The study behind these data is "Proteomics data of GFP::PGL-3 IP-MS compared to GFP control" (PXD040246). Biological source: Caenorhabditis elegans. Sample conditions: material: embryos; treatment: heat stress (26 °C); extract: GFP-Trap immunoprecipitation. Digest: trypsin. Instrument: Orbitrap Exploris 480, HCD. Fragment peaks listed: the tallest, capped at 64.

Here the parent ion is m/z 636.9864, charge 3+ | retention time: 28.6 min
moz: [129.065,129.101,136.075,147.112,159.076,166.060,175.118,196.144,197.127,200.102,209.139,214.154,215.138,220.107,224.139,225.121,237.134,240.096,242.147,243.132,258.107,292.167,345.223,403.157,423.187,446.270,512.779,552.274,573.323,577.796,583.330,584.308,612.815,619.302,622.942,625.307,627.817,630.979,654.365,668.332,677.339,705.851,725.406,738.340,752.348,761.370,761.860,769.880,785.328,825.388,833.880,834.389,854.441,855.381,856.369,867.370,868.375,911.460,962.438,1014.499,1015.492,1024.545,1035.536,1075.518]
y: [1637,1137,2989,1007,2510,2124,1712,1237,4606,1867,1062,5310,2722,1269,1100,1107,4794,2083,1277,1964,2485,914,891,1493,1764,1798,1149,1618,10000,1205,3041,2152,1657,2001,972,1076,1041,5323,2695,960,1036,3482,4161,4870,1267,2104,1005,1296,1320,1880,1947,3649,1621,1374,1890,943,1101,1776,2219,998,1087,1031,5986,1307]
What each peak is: 175.118 = y1; 214.154 = a2; 215.138 = internal-IE-CO; 224.139 = b2-H2O; 225.121 = b2-NH3; 240.096 = internal-EQ-H2O; 242.147 = b2; 243.132 = internal-IE; 258.107 = internal-EQ; 292.167 = y5++; 345.223 = y3; 446.270 = y4; 512.779 = y9++; 583.330 = y5; 612.815 = y11++; 630.979 = parent-H2O+++; 654.365 = y6; 668.332 = y12-H2O++; 677.339 = y12++; 705.851 = y13++; 725.406 = y7; 738.340 = b7-H2O; 761.370 = y14-NH3++; 769.880 = y14++; 825.388 = y15-H2O++; 834.389 = y15++; 867.370 = b8-H2O; 868.375 = b8-NH3; 911.460 = y8; 1024.545 = y9
Leading candidate: QIEQGEAELE[+57.0215]AAHTVAR
Reliability: 0.70
Next best: something else (0.30)
Measured neutral mass: 1907.937 Da